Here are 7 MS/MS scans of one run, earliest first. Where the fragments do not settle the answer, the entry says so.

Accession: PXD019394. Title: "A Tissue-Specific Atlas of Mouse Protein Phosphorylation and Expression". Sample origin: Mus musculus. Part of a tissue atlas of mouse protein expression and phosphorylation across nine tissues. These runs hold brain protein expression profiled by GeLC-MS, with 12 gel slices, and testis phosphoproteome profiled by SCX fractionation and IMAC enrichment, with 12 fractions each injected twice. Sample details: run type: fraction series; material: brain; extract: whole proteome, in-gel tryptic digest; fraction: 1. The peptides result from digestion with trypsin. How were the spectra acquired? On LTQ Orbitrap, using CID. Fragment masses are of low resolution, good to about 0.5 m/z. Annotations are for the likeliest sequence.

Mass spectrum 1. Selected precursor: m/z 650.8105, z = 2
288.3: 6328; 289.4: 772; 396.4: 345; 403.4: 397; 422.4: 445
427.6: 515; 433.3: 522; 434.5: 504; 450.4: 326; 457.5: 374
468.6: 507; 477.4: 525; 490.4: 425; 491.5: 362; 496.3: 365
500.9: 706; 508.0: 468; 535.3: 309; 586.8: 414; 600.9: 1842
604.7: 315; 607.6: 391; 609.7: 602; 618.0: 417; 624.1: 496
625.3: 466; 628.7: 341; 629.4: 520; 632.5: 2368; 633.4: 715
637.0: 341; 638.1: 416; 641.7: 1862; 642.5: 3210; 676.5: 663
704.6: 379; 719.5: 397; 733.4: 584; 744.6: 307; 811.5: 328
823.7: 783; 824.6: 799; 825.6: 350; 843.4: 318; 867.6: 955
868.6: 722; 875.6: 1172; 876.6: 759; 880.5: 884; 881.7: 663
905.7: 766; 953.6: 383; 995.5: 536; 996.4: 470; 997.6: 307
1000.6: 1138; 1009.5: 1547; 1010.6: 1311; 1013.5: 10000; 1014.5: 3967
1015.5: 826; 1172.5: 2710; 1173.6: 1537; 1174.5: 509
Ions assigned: 1013.5 = b8, 288.3 = y2, 1014.5 = b8 isotope, 1172.5 = y9, 641.7 = prec-H2O²⁺, 1009.5 = y8, 1173.6 = y9 isotope, 880.5 = y7, 676.5 = y5, 733.4 = y6, 995.5 = b8-H2O, 490.4 = y4, 811.5 = b6
Peptide matches:
- KYEFGE(cam)SDLR (65%)
- KYE(cam)FGESDLR (10%)

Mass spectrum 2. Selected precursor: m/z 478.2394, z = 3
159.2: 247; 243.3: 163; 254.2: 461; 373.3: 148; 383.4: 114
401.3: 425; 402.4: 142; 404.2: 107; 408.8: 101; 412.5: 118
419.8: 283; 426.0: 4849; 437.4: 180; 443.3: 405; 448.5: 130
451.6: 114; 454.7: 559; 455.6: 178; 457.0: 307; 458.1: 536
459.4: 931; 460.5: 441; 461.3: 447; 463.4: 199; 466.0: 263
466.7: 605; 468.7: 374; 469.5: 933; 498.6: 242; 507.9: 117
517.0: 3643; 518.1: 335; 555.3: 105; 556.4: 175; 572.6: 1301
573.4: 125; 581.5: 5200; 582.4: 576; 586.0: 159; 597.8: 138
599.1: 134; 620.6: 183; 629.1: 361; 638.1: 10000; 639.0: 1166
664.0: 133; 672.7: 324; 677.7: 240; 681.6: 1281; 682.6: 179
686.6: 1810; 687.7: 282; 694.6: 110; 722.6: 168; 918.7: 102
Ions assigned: 638.1 = y11²⁺, 581.5 = y10²⁺, 426.0 = y11³⁺, 517.0 = y9²⁺, 572.6 = y10-H2O²⁺ or y10-NH3²⁺, 681.6 = y12²⁺, 459.4 = y8²⁺, 454.7 = y12³⁺, 254.2 = b3-H2O, 159.2 = b2
Peptide matches:
- ASLEN(deam)TFIHNTGK (85%)
- ASLENTFIHN(deam)TGK (10%)
Error: -2.1 ppm | Residues whose order the peaks leave open: T6-K13

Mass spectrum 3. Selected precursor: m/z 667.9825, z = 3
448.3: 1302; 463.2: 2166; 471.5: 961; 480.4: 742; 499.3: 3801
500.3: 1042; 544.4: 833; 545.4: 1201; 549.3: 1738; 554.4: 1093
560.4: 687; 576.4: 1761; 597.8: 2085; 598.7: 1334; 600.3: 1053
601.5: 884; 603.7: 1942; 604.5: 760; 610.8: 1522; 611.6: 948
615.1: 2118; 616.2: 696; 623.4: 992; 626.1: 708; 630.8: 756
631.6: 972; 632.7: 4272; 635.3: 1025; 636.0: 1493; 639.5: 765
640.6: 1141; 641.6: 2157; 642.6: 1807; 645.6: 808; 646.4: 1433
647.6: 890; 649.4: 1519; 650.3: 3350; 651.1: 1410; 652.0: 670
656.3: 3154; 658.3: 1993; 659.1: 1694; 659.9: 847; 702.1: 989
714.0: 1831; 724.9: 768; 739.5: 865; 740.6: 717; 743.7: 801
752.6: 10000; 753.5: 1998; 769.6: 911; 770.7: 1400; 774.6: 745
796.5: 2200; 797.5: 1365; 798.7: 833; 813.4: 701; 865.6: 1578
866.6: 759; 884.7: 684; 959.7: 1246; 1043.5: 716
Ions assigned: 752.6 = y13²⁺, 632.7 = b12²⁺, 499.3 = b6, 796.5 = y8, 463.2 = y5, 603.7 = b11²⁺, 714.0 = b13²⁺, 576.4 = y6, 770.7 = b14²⁺, 797.5 = y8 isotope, 959.7 = y9, 600.3 = b7, 500.3 = b6 isotope, 702.1 = y12²⁺, 739.5 = y7, 544.4 = y10²⁺, 480.4 = y9²⁺, 1043.5 = b10
Peptide matches:
- AAEAGVTE(cam)EQYGYLGTSAK (40%)
- AAEAGVTEE(cam)QYGYLGTSAK (30%)

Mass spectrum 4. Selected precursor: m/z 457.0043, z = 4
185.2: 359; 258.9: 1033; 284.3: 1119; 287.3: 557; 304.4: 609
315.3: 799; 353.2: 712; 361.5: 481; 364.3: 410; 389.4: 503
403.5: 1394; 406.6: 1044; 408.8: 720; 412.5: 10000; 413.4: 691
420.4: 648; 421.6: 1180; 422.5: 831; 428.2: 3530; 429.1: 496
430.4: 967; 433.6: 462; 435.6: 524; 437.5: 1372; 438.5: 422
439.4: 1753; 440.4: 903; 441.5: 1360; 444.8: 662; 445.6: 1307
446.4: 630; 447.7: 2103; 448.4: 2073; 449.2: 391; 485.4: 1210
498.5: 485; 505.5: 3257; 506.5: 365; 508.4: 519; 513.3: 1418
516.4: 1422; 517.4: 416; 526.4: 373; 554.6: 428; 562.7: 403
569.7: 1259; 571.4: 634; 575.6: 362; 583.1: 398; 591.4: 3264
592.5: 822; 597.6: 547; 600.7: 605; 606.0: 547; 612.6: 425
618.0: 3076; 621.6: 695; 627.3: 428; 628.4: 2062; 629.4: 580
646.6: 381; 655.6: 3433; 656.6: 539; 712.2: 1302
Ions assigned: 412.5 = y10³⁺, 655.6 = b11²⁺, 591.4 = b5, 505.5 = y8²⁺, 618.0 = y10²⁺, 516.4 = y4, 403.5 = y3, 437.5 = b11³⁺, 712.2 = b12²⁺, 569.7 = y9²⁺, 258.9 = y4²⁺, 592.5 = b5 isotope, 389.4 = b3, 517.4 = y4 isotope
Peptide matches:
- KFLSDPQVH(cam)TVLVER (70%)

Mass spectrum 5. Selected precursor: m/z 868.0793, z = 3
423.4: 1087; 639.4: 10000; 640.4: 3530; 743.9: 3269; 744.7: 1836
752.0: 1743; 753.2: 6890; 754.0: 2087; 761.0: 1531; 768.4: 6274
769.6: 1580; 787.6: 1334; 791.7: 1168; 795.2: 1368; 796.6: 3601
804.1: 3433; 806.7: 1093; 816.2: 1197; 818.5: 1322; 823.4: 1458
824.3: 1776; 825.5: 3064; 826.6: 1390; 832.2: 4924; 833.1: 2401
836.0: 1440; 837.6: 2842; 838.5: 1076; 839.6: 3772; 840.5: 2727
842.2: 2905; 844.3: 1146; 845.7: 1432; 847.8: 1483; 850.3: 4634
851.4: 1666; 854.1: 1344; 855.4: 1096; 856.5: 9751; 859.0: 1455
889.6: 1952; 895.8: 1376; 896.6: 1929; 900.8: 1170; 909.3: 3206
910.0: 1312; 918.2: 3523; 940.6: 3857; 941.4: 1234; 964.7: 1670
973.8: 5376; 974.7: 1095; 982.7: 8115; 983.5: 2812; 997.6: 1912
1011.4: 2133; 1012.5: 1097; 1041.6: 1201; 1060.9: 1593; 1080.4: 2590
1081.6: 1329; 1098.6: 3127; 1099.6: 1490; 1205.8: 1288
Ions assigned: 639.4 = y5, 982.7 = b20²⁺, 753.2 = y14²⁺, 768.4 = y6, 832.2 = b17²⁺, 940.6 = y8, 839.6 = y7, 796.6 = y15²⁺ or b16²⁺, 640.4 = y5 isotope, 918.2 = b19²⁺, 1098.6 = b11, 837.6 = b8, 1080.4 = b11-H2O, 1011.4 = b10 or y9, 761.0 = b15²⁺, 1099.6 = b11 isotope, 787.6 = b16-H2O²⁺ or y15-H2O²⁺, 1205.8 = b24-H2O²⁺, 941.4 = y8 isotope, 838.5 = b8 isotope
Peptide matches:
- E(cam)TAAAHQASSSPPIDAATAEPYGFR (15%)
- ETAAAH(cam)QASSSPPIDAATAEPYGFR (10%)

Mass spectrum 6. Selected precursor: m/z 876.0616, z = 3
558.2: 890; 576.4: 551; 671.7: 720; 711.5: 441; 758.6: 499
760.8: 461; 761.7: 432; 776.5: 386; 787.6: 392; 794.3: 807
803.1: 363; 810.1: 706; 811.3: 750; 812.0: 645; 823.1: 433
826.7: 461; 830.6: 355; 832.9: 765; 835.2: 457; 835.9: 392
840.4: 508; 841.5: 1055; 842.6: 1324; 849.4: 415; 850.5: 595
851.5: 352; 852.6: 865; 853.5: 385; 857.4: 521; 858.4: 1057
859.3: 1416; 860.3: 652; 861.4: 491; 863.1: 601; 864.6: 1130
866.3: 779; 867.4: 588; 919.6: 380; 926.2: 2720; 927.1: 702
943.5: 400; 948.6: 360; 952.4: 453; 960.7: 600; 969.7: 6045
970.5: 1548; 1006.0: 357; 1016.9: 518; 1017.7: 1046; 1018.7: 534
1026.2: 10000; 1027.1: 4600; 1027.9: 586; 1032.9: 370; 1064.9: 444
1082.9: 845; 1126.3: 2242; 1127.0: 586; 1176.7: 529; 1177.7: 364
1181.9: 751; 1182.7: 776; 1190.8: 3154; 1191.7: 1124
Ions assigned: 1026.2 = y17²⁺, 969.7 = y16²⁺, 1190.8 = y20²⁺, 926.2 = y15²⁺, 1126.3 = y19²⁺, 558.2 = b5-H2O, 1082.9 = y18²⁺, 794.3 = y20³⁺, 576.4 = b5, 776.5 = b7
Peptide matches:
- FVESILSNN(deam)TTDDHC(cam)QEFVNQK (40%)
- FVESILSN(deam)NTTDDHC(cam)QEFVNQK (30%)
- FVESILSNNTTDDHC(cam)QEFVN(deam)QK (15%)

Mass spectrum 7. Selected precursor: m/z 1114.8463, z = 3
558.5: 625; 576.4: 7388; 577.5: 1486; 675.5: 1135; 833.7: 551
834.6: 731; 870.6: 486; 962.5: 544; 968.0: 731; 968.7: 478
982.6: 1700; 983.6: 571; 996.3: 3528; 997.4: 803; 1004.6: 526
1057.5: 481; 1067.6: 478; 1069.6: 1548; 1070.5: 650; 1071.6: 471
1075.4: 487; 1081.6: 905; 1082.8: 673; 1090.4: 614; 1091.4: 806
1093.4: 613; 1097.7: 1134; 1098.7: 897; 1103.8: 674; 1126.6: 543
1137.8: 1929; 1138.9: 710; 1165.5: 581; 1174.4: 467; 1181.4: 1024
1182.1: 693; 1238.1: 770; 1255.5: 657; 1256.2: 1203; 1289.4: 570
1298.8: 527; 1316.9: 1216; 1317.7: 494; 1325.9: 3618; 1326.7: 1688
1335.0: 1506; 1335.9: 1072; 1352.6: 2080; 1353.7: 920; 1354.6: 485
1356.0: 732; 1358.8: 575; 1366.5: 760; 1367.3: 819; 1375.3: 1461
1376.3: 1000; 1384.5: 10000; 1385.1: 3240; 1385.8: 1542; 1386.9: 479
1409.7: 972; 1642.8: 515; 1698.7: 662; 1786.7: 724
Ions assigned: 1384.5 = b27²⁺, 576.4 = y6, 1325.9 = b26-H2O²⁺, 996.3 = y21²⁺, 1352.6 = b12, 1137.8 = y24²⁺, 982.6 = b8, 1069.6 = b9, 1335.0 = b26²⁺, 577.5 = y6 isotope, 1375.3 = b27-H2O²⁺, 675.5 = y7, 1181.4 = y25²⁺, 1409.7 = b13, 1353.7 = b12 isotope, 1070.5 = b9 isotope, 983.6 = b8 isotope, 962.5 = y10, 1126.6 = b10, 1004.6 = b19²⁺, 1642.8 = b16-H2O
Peptide matches:
- (cam)-FPTSTYDLSGPEGPGPFEASQSAESAVPASSSK (30%)
- FPTSTYD(cam)LSGPEGPGPFEASQSAESAVPASSSK (10%)